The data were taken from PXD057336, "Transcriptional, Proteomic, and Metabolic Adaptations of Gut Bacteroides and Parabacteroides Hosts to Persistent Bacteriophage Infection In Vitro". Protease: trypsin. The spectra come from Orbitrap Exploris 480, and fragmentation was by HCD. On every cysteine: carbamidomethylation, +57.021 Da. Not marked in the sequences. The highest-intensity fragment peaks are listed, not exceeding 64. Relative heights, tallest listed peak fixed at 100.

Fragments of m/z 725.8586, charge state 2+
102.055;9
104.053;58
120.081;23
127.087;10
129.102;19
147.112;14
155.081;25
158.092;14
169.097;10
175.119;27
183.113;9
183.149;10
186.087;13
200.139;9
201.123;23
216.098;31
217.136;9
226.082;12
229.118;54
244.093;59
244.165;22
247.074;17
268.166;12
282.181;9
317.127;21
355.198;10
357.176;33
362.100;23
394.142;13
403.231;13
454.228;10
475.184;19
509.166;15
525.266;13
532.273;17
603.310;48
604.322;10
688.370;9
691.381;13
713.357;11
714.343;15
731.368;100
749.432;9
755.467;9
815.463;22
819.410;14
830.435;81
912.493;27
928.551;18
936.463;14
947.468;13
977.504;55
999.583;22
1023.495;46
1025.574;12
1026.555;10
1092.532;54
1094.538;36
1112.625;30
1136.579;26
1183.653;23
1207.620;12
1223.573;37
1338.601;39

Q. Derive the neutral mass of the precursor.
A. The expression (m/z − 1.00728) × 2 evaluates to 1449.703 Da.

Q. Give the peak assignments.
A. 147.112 (y1); 244.165 (y2); 688.370 (y6); 819.410 (y7); 947.468 (y8); 1094.538 (y9); 1207.620 (y10); 244.093 (b2); 357.176 (b3); 129.102 (y1-H2O); 355.198 (y3-H2O); 226.082 (b2-H2O); 216.098 (a2); 102.055 (immonium E); 104.053 (immonium M); 120.081 (immonium F)

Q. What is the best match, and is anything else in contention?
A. NEIFQMAMLEPK 0.99
Another precursor seems to contribute: NAMLSNMACSLIK (2+), giving 186.087 (b2); 317.127 (b3); 691.381 (y6); 936.463 (y8); 1023.495 (y9); 1136.579 (y10)